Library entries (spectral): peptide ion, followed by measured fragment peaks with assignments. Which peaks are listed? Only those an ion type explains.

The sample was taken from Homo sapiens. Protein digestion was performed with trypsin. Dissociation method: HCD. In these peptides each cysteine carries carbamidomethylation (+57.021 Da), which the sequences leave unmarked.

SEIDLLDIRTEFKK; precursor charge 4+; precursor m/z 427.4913
102.056[191] imm E
120.081[771] imm F
129.103[1000] y1-H2O+
130.087[543] y1-NH3+
147.113[674] y1+
189.088[858] a2+
201.124[717] ID-CO internal
215.140[91] EI-CO internal
217.083[847] b2+
225.124[117] EI-H2O internal
229.119[352] ID internal
243.134[71] EI internal
275.209[105] y2+
276.172[86] FK internal
307.856[90] y7+++
330.166[99] b3+
342.203[71] IDL internal
445.195[338] b4+
461.281[667] y7++
500.284[84] IRTE internal
510.282[83] y8-NH3++
518.795[956] y8++
530.284[74] a5+
558.277[81] b5+
575.337[444] y9++
631.880[260] y10++
689.394[461] y11++
Assignment confidence: high, 99%

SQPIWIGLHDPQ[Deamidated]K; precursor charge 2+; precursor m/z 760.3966
110.071[43] imm H
129.102[47] y1-H2O+
147.112[103] y1+
159.091[144] imm W
183.149[657] PI-CO internal
188.103[67] a2+
198.087[46] b2-H2O+
199.071[151] b2-NH3+
211.144[354] PI internal
216.097[890] b2+
227.102[52] PQ[Deamidated] internal
253.093[87] HD internal
272.176[70] IW-CO internal
276.155[32] y2+
300.170[42] IW internal
313.149[169] b3+
355.198[48] y3-H2O+
373.207[650] y3+
397.222[375] PIW internal
408.220[46] b4-H2O+
423.197[166] GLHD internal
426.233[94] b4+
488.233[168] y4+
510.306[104] PIWI internal
547.784[179] y9++
567.327[69] PIWIG internal
594.302[58] b5-H2O+
604.325[37] y10++
612.310[86] b5+
625.292[170] y5+
652.852[1000] y11++
680.412[65] PIWIGL internal
708.370[57] b6-NH3+
725.399[36] b6+
738.378[85] y6+
795.398[750] y7+
908.482[450] y8+
1094.561[846] y9+
1147.579[65] b10+
1207.644[120] y10+
1286.677[36] y11-H2O+
1304.697[802] y11+
Assignment confidence: high, 99%

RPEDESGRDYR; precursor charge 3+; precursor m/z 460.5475
112.087[97] imm R-NH3
136.076[62] imm Y
157.108[126] y1-H2O+
158.092[74] y1-NH3+
175.119[463] y1+
254.161[79] b2+
321.155[67] y2-NH3+
338.182[1000] y2+
377.184[185] y6++
383.204[60] b3+
416.187[53] SGRD internal
441.706[155] y7++
453.209[97] y3+
454.542[50] p-H2O+++
454.872[283] p-NH3+++
464.218[71] b8++
481.205[85] b4-NH3+
498.230[374] b4+
513.218[111] b9-NH3++
521.730[385] b9++
599.279[65] a5+
603.259[45] b10++
612.267[314] y10++
627.272[147] b5+
649.304[91] y5-NH3+
736.337[80] y6-NH3+
Assignment confidence: high, 99%